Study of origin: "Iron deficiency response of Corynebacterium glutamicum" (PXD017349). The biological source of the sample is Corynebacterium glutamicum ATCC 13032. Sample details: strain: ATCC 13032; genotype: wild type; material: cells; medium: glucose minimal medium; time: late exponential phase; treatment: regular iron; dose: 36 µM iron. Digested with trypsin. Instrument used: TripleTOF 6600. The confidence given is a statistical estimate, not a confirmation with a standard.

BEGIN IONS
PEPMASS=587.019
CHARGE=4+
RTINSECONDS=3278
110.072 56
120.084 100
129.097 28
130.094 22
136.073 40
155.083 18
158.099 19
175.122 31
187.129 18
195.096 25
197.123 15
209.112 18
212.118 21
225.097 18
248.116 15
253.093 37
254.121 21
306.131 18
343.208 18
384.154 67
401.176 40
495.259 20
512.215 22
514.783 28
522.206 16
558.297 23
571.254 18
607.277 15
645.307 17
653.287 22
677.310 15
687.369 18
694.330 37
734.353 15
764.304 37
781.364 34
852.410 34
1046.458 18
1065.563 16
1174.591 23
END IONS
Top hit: DHPGGGDQIFFQGHASPGMYAR
Match confidence: 0.90
Calculated mass: 2344.0443 Da | Measured neutral mass: 2344.047 Da
Peak annotations: 175.12 (y1), 694.33 (y6), 781.36 (y7), 852.41 (y8), 253.09 (b2), 764.30 (b8), 677.31 (y6-NH3), 225.10 (a2), 384.15 (int(PGGGD)), 512.22 (int(PGGGDQ)), 110.07 (Imm-H), 136.07 (Imm-Y)